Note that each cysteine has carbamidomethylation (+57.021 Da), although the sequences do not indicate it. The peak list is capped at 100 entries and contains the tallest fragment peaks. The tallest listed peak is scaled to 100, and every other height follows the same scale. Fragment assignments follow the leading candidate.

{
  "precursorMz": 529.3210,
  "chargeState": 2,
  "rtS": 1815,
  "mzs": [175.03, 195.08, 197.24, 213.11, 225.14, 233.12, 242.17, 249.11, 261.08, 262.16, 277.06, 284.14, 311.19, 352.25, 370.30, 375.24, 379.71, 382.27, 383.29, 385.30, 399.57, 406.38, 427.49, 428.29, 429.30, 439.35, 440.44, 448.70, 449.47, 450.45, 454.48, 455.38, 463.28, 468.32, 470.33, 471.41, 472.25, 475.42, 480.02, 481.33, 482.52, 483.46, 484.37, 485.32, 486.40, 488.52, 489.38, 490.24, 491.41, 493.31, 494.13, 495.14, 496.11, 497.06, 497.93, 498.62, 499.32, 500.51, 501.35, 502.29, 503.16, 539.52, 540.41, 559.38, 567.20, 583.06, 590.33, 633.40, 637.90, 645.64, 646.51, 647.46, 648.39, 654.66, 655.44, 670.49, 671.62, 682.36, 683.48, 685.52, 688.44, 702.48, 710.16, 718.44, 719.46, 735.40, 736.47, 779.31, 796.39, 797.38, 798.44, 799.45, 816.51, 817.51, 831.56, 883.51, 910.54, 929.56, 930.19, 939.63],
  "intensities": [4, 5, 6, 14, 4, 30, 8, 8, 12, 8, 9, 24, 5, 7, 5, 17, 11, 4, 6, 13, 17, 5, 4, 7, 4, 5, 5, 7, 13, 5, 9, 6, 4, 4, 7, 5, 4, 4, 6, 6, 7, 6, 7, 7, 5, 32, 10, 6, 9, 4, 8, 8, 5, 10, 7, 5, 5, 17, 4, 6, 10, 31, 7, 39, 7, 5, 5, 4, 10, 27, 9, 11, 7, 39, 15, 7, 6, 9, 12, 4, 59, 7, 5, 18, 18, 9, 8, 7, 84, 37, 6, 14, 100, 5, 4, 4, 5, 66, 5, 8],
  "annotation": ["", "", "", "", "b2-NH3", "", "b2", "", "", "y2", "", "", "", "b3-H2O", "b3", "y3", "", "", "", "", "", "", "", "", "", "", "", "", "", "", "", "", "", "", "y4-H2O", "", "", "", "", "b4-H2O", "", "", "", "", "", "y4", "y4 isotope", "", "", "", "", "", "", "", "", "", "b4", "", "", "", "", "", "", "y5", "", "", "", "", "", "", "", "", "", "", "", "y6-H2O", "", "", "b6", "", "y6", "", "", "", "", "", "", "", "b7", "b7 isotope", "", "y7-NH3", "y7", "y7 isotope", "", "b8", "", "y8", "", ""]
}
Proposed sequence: KLQEALISR (0.99)
Chemical formula: C46H84N14O14; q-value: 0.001; Organism: Rattus norvegicus; Measured neutral mass: 1056.627 Da; Residues the ladder does not order: none

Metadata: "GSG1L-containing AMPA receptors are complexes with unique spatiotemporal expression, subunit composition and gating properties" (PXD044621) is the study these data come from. The sample under study is from Rattus norvegicus. Affinity purification from solubilized rat brain membranes; SDS-PAGE, silver stain, lanes cut in two, in-gel trypsin digestion; nano-LC C18 reversed phase, Orbitrap Elite, positive ESI, CID top-10 data-dependent acquisition. Sample conditions: material: brain membranes; extract: affinity purified protein complexes, in-gel tryptic digest. The proteins had been digested by trypsin. Mass spectrometer: LTQ Orbitrap Elite. Fragments were measured at unit resolution, so match them within 0.5 m/z.